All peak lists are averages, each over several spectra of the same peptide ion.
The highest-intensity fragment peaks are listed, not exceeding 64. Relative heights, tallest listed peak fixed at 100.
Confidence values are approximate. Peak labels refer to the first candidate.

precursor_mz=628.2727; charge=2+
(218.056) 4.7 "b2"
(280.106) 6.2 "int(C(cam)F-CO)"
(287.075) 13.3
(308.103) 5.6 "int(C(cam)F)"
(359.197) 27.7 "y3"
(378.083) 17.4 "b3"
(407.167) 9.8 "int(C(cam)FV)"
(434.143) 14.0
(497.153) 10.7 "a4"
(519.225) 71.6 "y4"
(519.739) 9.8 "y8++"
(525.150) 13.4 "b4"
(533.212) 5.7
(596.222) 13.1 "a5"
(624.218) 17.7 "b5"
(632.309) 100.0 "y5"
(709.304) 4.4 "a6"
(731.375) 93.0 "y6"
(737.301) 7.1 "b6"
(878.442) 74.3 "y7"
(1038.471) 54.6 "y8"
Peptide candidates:
1. GC(cam)C(cam)FVIC(cam)PSR [0.99]
Molecular formula: C51H82N16O15S3
Calculated mass: 1254.5308 Da
Matched intensity: 94%

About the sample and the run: The sample under study is from Zea mays. Peptides were fragmented with CID.